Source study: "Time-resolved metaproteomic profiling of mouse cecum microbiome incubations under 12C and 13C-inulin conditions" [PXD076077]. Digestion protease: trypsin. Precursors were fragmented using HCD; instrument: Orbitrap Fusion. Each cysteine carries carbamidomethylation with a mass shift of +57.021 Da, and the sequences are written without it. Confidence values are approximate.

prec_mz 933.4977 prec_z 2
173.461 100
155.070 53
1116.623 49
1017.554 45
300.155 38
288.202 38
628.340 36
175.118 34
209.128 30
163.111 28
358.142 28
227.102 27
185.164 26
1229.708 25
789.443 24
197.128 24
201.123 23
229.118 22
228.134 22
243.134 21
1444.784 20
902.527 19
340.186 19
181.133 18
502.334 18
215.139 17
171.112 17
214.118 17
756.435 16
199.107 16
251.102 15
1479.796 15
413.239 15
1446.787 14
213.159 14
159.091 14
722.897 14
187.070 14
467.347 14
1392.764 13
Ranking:
1) GELSSYLVDITADILTR: 0.99
Modifications: none; Elemental formula: C82H136N20O29; Cleavages seen: 11 of 16; Neutral mass: 1864.981 Da
Ion assignments: 1116.623 y10, 1017.554 y9, 300.155 b3, 175.118 y1, 1229.708 y11, 789.443 y7, 902.527 y8, 502.334 y4, 1479.796 y13, 413.239 int ADIL, 187.070 b2, 1392.764 y12